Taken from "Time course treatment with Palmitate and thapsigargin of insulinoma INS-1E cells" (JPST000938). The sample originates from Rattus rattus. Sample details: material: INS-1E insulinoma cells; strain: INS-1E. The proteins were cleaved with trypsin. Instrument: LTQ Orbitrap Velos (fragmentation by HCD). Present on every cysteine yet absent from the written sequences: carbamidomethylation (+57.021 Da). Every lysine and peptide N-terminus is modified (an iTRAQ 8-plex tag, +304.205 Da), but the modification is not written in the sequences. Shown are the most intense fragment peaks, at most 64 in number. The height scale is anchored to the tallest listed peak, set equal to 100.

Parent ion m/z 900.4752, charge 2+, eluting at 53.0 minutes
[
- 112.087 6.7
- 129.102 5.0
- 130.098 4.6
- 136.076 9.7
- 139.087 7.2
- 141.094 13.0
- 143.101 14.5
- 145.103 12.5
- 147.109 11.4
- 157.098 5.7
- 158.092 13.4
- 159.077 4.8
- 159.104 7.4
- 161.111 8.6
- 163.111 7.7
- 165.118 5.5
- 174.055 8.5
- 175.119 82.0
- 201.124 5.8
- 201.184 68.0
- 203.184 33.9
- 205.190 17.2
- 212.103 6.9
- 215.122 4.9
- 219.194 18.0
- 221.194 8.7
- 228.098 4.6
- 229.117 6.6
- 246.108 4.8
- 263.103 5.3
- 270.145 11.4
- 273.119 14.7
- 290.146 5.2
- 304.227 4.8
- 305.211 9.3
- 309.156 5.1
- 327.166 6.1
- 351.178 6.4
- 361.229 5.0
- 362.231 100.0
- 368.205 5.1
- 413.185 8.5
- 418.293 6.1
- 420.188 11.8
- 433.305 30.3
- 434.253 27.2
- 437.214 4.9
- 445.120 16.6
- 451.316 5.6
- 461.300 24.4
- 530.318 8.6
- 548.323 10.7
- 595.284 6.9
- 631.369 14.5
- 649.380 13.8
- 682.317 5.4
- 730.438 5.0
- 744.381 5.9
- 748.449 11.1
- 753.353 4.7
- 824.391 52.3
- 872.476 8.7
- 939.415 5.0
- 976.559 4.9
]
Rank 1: GVSTVIDAASGTFDR
Chance of being right: 99%
Alternative assignments: none found
Monoisotopic mass: 1798.9368 Da | Precursor error: -0.5 ppm | Bond coverage: 12 of 14 | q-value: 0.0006 | Protein: BCAS3 microtubule associated cell migration factor (Bcas3, A0A8I6GK77)
Matched peaks: 362.23 = b1, 175.12 = y1, 824.39 = y8, 433.31 = a2, 461.30 = b2, 273.12 = y2-NH3, 631.37 = b4-H2O, 649.38 = b4, 158.09 = y1-NH3, 420.19 = y3-NH3, 748.45 = b5, 305.21 = tag ion, 530.32 = b3-H2O, 595.28 = y5, 112.09 = R-NH3 immonium, 229.12 = internal-ID, 201.12 = internal-TV, 682.32 = y6, 263.10 = internal-FD, 290.15 = y2, 939.42 = y9, 730.44 = b5-H2O, 976.56 = b7, 437.21 = y3, 246.11 = internal-SGT, 159.08 = internal-AS, 753.35 = y7, 228.10 = internal-SGT-H2O